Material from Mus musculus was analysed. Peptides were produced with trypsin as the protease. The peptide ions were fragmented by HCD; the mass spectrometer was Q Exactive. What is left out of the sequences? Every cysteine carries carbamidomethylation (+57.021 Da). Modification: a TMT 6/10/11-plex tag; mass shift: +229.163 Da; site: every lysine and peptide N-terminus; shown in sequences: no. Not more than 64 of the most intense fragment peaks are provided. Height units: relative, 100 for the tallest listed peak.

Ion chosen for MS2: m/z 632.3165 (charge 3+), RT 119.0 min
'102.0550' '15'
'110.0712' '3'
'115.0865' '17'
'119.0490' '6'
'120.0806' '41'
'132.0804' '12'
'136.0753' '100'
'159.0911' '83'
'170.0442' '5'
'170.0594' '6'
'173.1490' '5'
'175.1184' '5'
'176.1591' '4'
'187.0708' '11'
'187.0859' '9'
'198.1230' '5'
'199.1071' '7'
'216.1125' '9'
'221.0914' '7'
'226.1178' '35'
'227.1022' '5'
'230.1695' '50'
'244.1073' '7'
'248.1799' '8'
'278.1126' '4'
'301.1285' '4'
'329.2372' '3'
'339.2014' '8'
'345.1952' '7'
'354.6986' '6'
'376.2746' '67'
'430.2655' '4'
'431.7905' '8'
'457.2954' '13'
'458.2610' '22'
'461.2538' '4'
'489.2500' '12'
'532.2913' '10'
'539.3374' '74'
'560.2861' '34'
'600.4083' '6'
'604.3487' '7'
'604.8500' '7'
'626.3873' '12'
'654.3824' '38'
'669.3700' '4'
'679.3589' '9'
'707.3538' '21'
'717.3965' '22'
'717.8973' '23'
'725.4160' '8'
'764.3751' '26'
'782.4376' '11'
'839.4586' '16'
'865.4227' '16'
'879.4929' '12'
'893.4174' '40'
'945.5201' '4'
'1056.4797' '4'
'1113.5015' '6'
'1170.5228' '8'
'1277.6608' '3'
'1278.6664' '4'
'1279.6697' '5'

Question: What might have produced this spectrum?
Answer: DGSAFGEYGGWYK
Certainty: 99%

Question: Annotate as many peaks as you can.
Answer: 102.0550 -> imm E | 120.0806 -> imm F | 136.0753 -> imm Y | 159.0911 -> imm W | 187.0708 -> internal GE | 216.1125 -> internal GW-CO | 221.0914 -> internal YG | 230.1695 -> tag ion | 244.1073 -> internal GW | 278.1126 -> internal YGG | 301.1285 -> internal GGW | 345.1952 -> b1 | 354.6986 -> y3-NH3++ | 376.2746 -> y1 | 461.2538 -> a3 | 489.2500 -> b3 | 532.2913 -> a4 | 539.3374 -> y2 | 560.2861 -> b4 | 679.3589 -> a5 | 707.3538 -> b5 | 725.4160 -> y3 | 764.3751 -> b6 | 782.4376 -> y4 | 839.4586 -> y5 | 865.4227 -> a7 | 893.4174 -> b7 | 1056.4797 -> b8 | 1113.5015 -> b9 | 1170.5228 -> b10

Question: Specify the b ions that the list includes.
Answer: b1, b3, b4, b5, b6, b7, b8, b9 and b10.